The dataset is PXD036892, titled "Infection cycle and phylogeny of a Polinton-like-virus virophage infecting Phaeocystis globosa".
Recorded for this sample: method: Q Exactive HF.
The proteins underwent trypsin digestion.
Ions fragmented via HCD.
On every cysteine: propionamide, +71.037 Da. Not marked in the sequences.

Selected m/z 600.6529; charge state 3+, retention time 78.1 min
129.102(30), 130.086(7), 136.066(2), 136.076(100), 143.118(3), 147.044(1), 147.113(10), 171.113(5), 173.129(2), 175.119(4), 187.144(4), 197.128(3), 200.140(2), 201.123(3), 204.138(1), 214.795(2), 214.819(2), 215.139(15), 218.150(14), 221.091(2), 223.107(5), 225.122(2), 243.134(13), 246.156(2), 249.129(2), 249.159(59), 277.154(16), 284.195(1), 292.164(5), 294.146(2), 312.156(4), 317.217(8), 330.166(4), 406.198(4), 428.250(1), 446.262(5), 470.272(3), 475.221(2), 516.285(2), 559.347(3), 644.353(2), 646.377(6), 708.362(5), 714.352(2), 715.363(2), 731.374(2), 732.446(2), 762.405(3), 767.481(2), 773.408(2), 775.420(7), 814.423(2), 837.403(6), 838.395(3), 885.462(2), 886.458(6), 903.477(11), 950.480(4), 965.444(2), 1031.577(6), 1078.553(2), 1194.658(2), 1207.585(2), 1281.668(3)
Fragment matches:
147.113	y1 +K
218.150	y2 +A
317.217	y3 +V
446.262	y4 +E
559.347	y5 +I
646.377	y6 +S
775.420	y7 +E
903.477	y8 +Q
1031.577	y9 +K
516.285	y9++
1281.668	y11 +SY
762.405	y13++ +EL
277.154	b2 +YL
406.198	b3 +E
129.102	y1-H2O
130.086	y1-NH3
200.140	y2-H2O
201.123	y2-NH3
428.250	y4-H2O
885.462	y8-H2O
886.458	y8-NH3
249.159	a2
143.118	internal-VA-CO
171.113	internal-VA
215.139	internal-LE-CO
225.122	internal-LE-H2O
243.134	internal-LE
292.164	internal-YK
312.156	internal-ELS-H2O
330.166	internal-ELS
136.076	imm(Y)
Peptide: YLELSYKQESIEVAK
Confidence: 0.99
PTMs: none | Elemental formula: C82H130N18O27 | Precursor error: +0.9 ppm | Bond coverage: 12 of 14 | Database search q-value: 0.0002 | Observed mass: 1798.937 Da | Residues whose order the peaks leave open: Y1-L2, S5-Y6